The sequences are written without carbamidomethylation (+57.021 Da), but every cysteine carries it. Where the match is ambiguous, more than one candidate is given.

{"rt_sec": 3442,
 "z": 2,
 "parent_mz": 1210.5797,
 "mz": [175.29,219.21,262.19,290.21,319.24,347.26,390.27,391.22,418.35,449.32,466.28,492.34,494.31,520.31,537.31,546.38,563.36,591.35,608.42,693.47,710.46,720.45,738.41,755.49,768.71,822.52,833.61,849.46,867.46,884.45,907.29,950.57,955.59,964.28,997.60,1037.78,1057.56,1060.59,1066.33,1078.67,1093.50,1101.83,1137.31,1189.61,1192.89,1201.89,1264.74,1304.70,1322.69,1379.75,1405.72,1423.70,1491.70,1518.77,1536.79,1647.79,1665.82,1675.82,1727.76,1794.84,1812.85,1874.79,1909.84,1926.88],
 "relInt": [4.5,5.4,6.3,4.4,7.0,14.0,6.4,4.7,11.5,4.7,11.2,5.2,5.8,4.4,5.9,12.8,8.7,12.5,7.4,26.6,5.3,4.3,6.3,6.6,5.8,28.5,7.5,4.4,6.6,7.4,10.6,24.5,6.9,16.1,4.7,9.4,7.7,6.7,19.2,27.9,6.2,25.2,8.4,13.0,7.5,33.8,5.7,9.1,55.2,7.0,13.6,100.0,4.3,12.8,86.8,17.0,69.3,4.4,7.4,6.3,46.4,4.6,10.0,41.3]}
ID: FAAGFNFELTDEQKEFQATAR
Confidence: 99%
PTMs: none
Calculated mass: 2419.1444 Da
Mass error: +0.2 ppm
Bonds covered: 16 of 20
Source protein: Medium-chain specific acyl-CoA dehydrogenase, mitochondrial (ACADM, A0A6J0TTM5)
Location: 34-54
Taxon: Pogona vitticeps
Annotation:
m/z 1423.70: y12
m/z 1536.79: y13
m/z 1665.82: y14
m/z 1322.69: y11
m/z 1812.85: y15
m/z 1926.88: y16
m/z 1201.89: precursor-H2O(2+)
m/z 822.52: y7
m/z 1078.67: y9
m/z 693.47: y6
m/z 1101.83: y19(2+)
m/z 950.57: y8
m/z 1066.33: y18(2+)
m/z 1647.79: y14-H2O
m/z 964.28: y16(2+)
m/z 347.26: y3 or b4
m/z 1405.72: y12-H2O
m/z 1189.61: y10-H2O
m/z 1518.77: y13-H2O
m/z 546.38: y5
m/z 591.35: b6-NH3
m/z 418.35: y4
m/z 466.28: a5
m/z 907.29: y15(2+)
m/z 1037.78: y17(2+) or b18(2+)
m/z 1304.70: y11-H2O
m/z 1137.31: y20(2+)
m/z 833.61: y14(2+)
m/z 884.45: b8
m/z 1727.76: b15
m/z 608.42: b6
m/z 319.24: a4
m/z 1060.59: y9-H2O
m/z 755.49: b7
m/z 867.46: b8-NH3
m/z 1794.84: y15-H2O
m/z 738.41: b7-NH3
m/z 262.19: a3
m/z 494.31: b5
m/z 219.21: b2
m/z 997.60: b9
m/z 1874.79: b16
m/z 175.29: y1
m/z 290.21: b3

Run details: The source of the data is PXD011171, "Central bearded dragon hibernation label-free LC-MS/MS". Taxon: Pogona vitticeps. The digest was prepared with trypsin. What were the spectra measured on? Orbitrap Fusion Lumos. Low-resolution MS/MS; allow 0.5 m/z on fragment masses.